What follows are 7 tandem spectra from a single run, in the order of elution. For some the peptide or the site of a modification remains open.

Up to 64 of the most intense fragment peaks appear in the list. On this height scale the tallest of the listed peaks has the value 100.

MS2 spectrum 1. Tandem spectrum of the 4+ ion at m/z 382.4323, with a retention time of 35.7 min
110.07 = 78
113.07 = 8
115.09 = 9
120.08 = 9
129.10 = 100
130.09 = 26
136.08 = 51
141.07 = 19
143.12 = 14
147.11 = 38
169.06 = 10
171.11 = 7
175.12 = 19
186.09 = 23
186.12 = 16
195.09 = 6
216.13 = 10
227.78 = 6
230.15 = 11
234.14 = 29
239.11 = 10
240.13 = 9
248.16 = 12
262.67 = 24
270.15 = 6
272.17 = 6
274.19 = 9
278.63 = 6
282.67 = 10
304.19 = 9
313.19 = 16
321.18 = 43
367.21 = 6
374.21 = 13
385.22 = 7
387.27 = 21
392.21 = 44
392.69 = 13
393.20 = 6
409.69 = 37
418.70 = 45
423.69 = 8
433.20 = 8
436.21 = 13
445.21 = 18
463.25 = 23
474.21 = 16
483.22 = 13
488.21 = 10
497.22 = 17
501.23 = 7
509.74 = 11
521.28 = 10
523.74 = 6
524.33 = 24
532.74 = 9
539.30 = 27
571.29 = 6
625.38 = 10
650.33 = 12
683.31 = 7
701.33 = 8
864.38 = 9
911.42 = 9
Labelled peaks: y1 = 147.11 | y2 = 234.14 | y3 = 321.18 | y4 = 392.21 | y5 = 463.25 | b6 = 701.33 | b7 = 864.38 | b8++ = 497.22 | b9++ = 532.74 | y1-H2O = 129.10 | y1-NH3 = 130.09 | y2-H2O = 216.13 | y9-H2O++ = 433.20 | b2-H2O = 240.13 | b6-H2O = 683.31 | b7-H2O++ = 423.69 | b8-H2O++ = 488.21 | b9-H2O++ = 523.74 | a2 = 230.15 | imm(Y) = 136.08
Candidate sequences: {"EKRDDGYEAAASSK": "99%"}
Formula: C62H99N19O26; Monoisotopic mass: 1525.7009 Da; Backbone bonds with an ion: 8 of 13; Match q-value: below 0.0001

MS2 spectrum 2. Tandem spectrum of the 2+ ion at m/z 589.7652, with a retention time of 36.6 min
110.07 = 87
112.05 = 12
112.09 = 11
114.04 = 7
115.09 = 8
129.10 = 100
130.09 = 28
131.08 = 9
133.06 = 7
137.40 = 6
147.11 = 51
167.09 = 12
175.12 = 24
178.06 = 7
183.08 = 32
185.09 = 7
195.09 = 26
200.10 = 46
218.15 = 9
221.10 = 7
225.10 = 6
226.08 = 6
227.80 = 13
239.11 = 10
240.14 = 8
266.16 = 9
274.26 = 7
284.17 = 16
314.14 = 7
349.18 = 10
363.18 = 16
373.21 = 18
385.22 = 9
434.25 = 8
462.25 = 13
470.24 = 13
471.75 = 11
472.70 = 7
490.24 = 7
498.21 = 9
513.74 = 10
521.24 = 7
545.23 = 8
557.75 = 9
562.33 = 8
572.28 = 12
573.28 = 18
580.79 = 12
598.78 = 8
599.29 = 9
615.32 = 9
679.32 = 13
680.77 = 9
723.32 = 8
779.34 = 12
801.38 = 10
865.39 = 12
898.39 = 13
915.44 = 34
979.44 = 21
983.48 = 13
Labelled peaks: y1 = 147.11 | y2 = 284.17 | y3 = 385.22 | y5 = 679.32 | y7 = 865.39 | b2 = 200.10 | b3 = 314.14 | y1-H2O = 129.10 | y1-NH3 = 130.09 | y2-H2O = 266.16 | y5-CH4SO = 615.32 | y8-CH4SO = 915.44 | b2-NH3 = 183.08 | imm(H) = 110.07
Candidate sequences: {"AQNGEFM[+15.9949]THK": "99%"}
Formula: C49H75N15O17S; Monoisotopic mass: 1177.5186 Da; Backbone bonds with an ion: 6 of 9; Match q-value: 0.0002

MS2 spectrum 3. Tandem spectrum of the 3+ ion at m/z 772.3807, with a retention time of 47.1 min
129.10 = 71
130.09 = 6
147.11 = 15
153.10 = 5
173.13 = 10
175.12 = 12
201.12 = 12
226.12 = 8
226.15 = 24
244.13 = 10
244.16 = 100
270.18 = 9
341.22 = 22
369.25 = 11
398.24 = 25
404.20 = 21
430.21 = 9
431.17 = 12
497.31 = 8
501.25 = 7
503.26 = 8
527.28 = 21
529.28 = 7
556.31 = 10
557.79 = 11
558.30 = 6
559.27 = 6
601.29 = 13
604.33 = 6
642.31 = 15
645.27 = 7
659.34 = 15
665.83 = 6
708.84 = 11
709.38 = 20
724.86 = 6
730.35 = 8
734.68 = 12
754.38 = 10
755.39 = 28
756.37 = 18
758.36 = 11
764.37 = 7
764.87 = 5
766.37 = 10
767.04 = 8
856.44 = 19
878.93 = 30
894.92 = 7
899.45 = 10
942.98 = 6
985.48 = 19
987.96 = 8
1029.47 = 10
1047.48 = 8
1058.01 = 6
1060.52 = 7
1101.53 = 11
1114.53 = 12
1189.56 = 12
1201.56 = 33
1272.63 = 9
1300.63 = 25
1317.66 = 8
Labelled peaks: y1 = 147.11 | y2 = 244.16 | y3 = 341.22 | y4 = 398.24 | y5 = 527.28 | y6 = 642.31 | y7 = 755.39 | y8 = 856.44 | y9 = 985.48 | y10 = 1114.53 | y11 = 1201.56 | y11++ = 601.29 | y13++ = 708.84 | y16++ = 878.93 | y17++ = 942.98 | y19++ = 1058.01 | y20++ = 1101.53 | y20+++ = 734.68 | b2 = 201.12 | b4 = 431.17 | b5 = 559.27 | b8 = 899.45 | b10++ = 557.79 | b12++ = 665.83 | b13++ = 730.35 | b16++ = 894.92 | b18++ = 987.96 | y1-H2O = 129.10 | y1-NH3 = 130.09 | y2-H2O = 226.15 | a2 = 173.13 | internal DK = 244.13 | internal PKDSK = 556.31
Candidate sequences: {"LSDDKPKDSKSEETLDEGPPK": "99%"}
Formula: C97H159N25O40; Monoisotopic mass: 2314.1176 Da; Backbone bonds with an ion: 16 of 20; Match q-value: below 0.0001

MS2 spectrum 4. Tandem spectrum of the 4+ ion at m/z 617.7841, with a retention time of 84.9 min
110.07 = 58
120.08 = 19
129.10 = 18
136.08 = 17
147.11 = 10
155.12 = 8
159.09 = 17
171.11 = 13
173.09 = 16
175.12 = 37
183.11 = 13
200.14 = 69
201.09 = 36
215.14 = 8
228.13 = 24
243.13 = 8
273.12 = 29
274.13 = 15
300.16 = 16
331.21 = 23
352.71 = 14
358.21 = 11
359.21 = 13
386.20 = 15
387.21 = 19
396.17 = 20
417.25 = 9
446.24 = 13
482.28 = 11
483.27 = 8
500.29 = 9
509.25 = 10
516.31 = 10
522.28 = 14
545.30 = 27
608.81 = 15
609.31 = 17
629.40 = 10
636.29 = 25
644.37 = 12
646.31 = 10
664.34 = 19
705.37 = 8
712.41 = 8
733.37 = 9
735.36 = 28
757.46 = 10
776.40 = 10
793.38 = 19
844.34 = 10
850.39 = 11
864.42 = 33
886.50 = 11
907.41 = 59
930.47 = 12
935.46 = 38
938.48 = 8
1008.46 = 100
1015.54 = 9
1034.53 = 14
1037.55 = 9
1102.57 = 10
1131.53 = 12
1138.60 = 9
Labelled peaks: y1 = 175.12 | y3 = 331.21 | y4 = 446.24 | y5 = 545.30 | y6 = 644.37 | b3 = 396.17 | b4 = 509.25 | b5 = 646.31 | imm(H) = 110.07 | imm(F) = 120.08 | imm(W) = 159.09
Candidate sequences: {"[-17.0265]-QFHLHWGSADDHGSEHVVDGVR": "90%"}
Formula: C108H150N34O34; Monoisotopic mass: 2467.1054 Da; Backbone bonds with an ion: 8 of 21; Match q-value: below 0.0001
Probable second peptide in the scan: MSEEQLVELR, 2+, precursor 617.31. Ions: y3 = 417.25 | y4 = 516.31 | y5 = 629.40 | y6 = 757.46 | y7 = 886.50 | y8 = 1015.54 | y9 = 1102.57

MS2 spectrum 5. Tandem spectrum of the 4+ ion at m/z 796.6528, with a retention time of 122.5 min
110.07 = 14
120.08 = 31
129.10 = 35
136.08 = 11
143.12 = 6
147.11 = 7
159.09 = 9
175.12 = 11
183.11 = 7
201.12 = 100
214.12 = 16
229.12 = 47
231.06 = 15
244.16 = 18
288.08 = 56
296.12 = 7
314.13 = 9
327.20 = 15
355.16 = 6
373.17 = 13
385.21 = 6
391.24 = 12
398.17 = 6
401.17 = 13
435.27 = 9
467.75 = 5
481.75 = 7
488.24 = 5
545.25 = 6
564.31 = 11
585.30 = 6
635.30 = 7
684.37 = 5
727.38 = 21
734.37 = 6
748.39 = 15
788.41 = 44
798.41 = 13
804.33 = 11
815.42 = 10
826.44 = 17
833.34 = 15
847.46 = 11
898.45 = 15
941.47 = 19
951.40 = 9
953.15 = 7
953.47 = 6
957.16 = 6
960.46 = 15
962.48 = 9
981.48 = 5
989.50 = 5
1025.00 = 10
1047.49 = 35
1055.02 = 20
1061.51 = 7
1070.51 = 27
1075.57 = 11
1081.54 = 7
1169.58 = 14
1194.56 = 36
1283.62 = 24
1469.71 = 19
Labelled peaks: y1 = 175.12 | y3 = 435.27 | y4 = 564.31 | y5 = 727.38 | y6 = 826.44 | y7 = 941.47 | y8 = 1070.51 | y9 = 1169.58 | y9++ = 585.30 | y10 = 1283.62 | y11 = 1469.71 | y14++ = 898.45 | y17++ = 1055.02 | b2 = 229.12 | b4 = 385.21 | b8 = 815.42 | b9 = 962.48 | b9++ = 481.75 | b10 = 1075.57 | b14-H2O++ = 734.37 | a2 = 201.12 | internal NV = 214.12 | internal PSE-H2O = 296.12 | internal PSE = 314.13 | internal PTK = 327.20 | imm(H) = 110.07 | imm(F) = 120.08 | imm(Y) = 136.08 | imm(W) = 159.09
Candidate sequences: {"DLVGVGHHFLPSEPTKWNVEDVYEFIR": "99%"}
Formula: C148H215N37O42; Monoisotopic mass: 3182.5825 Da; Backbone bonds with an ion: 16 of 26; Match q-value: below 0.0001

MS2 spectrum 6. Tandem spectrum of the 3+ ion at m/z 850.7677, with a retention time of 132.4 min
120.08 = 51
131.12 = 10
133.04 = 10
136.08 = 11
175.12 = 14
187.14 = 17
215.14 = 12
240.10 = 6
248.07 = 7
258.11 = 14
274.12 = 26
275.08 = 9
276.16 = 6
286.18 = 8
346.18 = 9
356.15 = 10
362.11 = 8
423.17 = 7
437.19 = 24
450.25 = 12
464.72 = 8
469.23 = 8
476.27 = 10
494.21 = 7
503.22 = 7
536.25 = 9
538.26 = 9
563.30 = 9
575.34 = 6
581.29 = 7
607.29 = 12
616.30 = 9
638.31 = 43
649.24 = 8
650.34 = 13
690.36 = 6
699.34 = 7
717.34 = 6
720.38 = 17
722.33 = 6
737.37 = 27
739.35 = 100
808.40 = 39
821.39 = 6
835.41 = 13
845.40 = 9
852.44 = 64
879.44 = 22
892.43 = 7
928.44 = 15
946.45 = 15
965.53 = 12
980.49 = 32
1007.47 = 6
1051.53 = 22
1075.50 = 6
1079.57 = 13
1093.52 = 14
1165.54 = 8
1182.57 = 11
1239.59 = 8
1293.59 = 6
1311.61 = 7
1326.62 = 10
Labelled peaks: y1 = 175.12 | y4 = 476.27 | y5 = 575.34 | y6 = 690.36 | y7 = 821.39 | y8 = 892.43 | y9 = 1007.47 | y11 = 1165.54 | b2 = 215.14 | b3 = 286.18 | a2 = 187.14
Candidate sequences: {"TLAVITKLDLMDAGTDAMDVLMGR": "90%"}
Formula: C108H188N28O36S3; Monoisotopic mass: 2549.2903 Da; Backbone bonds with an ion: 10 of 23; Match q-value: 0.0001
Probable second peptide in the scan: LC[+57.0215]YVALDFEQEMATAASSSSLEK, 3+, precursor 850.73. Ions: b2 = 274.12 | b3 = 437.19 | b4 = 536.25 | y5 = 563.30 | b5 = 607.29 | b6 = 720.38 | y7 = 737.37 | y8 = 808.40 | b7 = 835.41 | y9 = 879.44 | y10 = 980.49 | y11 = 1051.53 | y12 = 1182.57 | y13 = 1311.61

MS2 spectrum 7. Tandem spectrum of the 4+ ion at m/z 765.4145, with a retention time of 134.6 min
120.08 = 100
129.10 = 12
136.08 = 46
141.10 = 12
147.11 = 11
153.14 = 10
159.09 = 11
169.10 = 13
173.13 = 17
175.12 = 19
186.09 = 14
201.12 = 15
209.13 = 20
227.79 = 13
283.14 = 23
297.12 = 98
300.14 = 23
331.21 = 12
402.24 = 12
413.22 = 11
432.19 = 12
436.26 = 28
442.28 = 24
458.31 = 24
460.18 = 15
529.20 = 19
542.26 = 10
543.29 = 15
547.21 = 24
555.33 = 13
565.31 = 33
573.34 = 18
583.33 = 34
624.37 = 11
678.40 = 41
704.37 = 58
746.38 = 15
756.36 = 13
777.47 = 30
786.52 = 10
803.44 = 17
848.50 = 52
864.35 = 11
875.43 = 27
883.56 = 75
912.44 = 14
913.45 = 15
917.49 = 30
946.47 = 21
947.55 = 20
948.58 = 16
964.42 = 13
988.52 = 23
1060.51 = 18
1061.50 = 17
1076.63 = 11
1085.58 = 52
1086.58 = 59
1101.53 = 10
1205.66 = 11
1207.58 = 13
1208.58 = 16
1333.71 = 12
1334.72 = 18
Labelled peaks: y1 = 147.11 | y8 = 883.56 | y8++ = 442.28 | y1-H2O = 129.10 | imm(F) = 120.08
Candidate sequences: {"VPTKLESLMGSVDLFSEDNIPSLVNILK": "60%"}

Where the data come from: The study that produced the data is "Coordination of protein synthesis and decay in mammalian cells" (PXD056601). Sample origin: Mus musculus. The protease here was trypsin. Instrument: Orbitrap Exploris 480 (fragmentation by HCD).